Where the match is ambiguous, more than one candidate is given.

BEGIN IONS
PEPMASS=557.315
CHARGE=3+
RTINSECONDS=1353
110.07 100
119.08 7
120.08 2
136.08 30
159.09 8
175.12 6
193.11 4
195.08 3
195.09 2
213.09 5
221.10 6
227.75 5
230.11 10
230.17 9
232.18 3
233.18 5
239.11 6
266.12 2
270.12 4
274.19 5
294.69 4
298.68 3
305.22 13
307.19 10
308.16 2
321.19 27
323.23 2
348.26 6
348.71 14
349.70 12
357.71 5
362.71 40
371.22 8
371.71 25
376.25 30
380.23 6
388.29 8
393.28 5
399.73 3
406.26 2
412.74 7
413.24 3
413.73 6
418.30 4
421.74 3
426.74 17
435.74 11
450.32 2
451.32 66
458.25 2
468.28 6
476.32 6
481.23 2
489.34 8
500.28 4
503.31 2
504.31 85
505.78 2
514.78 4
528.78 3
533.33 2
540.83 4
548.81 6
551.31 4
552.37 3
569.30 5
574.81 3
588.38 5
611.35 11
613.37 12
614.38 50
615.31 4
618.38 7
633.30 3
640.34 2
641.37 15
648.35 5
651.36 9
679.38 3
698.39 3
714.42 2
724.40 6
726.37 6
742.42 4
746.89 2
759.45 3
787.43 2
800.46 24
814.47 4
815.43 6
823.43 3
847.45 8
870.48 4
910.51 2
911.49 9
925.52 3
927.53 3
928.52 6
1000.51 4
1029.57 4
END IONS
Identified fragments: 110.07 [imm H] | 504.31 [b2] | 451.32 [y1] | 614.38 [y2] | 362.71 [b4-18^2+] | 376.25 [b1] | 136.08 [imm Y] | 321.19 [b3^2+] | 371.71 [b4^2+] | 800.46 [y3] | 426.74 [b5-18^2+] | 641.37 [b3] | 305.22 [whole tag] | 613.37 [a3] | 435.74 [b5^2+] | 230.11 [internal TQ] | 911.49 [y4-17] | 159.09 [imm W] | 348.26 [a1] | 928.52 [y4] | 221.10 [internal HT-18] | 476.32 [a2] | 239.11 [internal HT] | 724.40 [b4-18] | 742.42 [b4] | 1029.57 [y5] | 551.31 [precursor-18^3+] | 870.48 [b5] | 574.81 [y6-18^2+] | 528.78 [b6^2+] | 266.12 [internal QH] | 714.42 [a4] | 910.51 [y4-18]
Ranking:
#1 (+304.21)-AQHTQWYK(+304.21) | almost certain
Elemental formula: C65[13C]14H118N16[15N]4O19 | Calculated monoisotopic mass: 1668.9233 Da | Share of listed intensity explained: 67% | Bonds covered: 7 of 7 | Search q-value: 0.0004 | Protein match: Rab11 family-interacting protein 5 (RAB11FIP5, Q9BXF6) | Position in protein: 140-147 | Protein's organism: Homo sapiens

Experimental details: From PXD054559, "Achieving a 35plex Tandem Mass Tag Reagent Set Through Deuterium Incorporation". The analysed material came from Homo sapiens. Experimental condition: material: cells. Cleaved with trypsin. The peptide ions were fragmented by HCD.